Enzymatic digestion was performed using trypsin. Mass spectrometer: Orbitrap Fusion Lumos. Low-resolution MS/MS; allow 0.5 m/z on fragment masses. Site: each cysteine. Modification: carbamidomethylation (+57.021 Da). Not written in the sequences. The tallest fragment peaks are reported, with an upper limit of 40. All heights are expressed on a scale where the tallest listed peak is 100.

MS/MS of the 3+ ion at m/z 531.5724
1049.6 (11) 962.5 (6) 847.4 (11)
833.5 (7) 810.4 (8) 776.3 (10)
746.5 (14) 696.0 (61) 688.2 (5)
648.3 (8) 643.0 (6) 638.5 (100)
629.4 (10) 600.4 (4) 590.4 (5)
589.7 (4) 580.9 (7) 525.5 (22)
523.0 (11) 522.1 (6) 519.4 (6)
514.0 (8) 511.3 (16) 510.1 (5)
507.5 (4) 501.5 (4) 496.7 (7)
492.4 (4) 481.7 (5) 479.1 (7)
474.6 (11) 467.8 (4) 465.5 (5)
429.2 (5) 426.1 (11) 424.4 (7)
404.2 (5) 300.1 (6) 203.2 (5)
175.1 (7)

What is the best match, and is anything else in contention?
TTDPESDAKEDTQR, probability 0.99

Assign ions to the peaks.
638.5 y11++; 696.0 y12++; 525.5 y9++; 746.5 y13++; 1049.6 y9+; 847.4 y7+; 426.1 y11+++; 776.3 y6+; 629.4 y11-H2O++; 648.3 y5+; 580.9 y10-H2O++; 424.4 y7++; 300.1 b3-H2O+; 519.4 y4+; 962.5 y8+; 404.2 y3+; 481.7 y8++; 203.2 b2+; 589.7 y10++

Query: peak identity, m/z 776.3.
The peak at m/z 776.3 is y6+: the last 6 residues (KEDTQR), charge 1+.

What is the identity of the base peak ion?
Identity of m/z 638.5: y11++ - the last 11 residues (PESDAKEDTQR), charge 2+.

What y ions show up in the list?
y3, y4, y5, y6, y7, y8, y9, y10, y11, y12 and y13.

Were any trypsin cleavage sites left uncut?
1 found, after K9.